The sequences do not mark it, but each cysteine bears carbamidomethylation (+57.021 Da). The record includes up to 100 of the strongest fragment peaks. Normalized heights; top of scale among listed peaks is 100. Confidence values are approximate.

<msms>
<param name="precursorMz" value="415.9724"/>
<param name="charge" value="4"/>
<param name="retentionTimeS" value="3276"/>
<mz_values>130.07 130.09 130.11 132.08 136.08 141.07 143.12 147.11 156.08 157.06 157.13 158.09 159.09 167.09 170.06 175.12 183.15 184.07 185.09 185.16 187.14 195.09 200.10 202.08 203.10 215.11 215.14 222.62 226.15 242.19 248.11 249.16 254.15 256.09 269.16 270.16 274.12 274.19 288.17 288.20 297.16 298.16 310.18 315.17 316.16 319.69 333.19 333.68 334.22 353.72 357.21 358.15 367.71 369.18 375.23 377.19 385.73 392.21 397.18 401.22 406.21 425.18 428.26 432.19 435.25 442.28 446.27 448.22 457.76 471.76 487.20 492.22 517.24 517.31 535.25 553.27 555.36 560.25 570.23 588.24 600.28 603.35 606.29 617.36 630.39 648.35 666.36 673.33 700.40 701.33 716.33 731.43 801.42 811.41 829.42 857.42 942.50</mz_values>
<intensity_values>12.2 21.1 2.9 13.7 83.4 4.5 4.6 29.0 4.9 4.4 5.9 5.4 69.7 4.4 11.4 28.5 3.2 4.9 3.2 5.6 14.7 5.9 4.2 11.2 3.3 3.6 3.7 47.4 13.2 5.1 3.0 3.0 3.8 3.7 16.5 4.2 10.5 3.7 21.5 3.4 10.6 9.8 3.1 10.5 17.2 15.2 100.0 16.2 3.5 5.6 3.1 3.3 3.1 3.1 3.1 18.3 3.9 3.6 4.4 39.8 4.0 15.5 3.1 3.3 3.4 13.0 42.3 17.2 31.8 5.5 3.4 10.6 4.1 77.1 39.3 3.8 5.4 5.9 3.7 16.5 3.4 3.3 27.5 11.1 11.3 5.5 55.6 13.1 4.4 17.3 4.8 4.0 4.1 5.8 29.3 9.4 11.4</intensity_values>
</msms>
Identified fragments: 147.11: y1 +K, 333.19: y2 +W, 448.22: y3 +D, 535.25: y4 +S, 606.29: y5 +A, 242.19: b2 +LK, 666.36: b6, 333.68: b6(2+), 829.42: b7 +Y, 942.50: b8 +I, 471.76: b8(2+), 130.09: y1-NH3, 316.16: y2-NH3, 517.24: y4-H2O, 648.35: b6-H2O, 811.41: b7-H2O, 406.21: b7-H2O(2+), 801.42: a7, 167.09: internal-GH-CO, 195.09: internal-GH, 358.15: internal-GHY, 425.18: internal-TEGH, 487.20: internal-EGHY, 136.08: imm(Y), 159.09: imm(W)
Peptide call: LKTEGHYIIASDWK
Assignment confidence: 0.99
PTMs: none
Formula: C77H117N19O22
Share of listed intensity explained: 44%
Bond coverage: 9 of 13
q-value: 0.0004
Stretches of unproven order: L1-K2, T3-H6

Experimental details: organism=Cajanus cajan. Experimental condition: material: leaf. Proteolysis was carried out with trypsin. The instrument in this experiment was Q Exactive HF.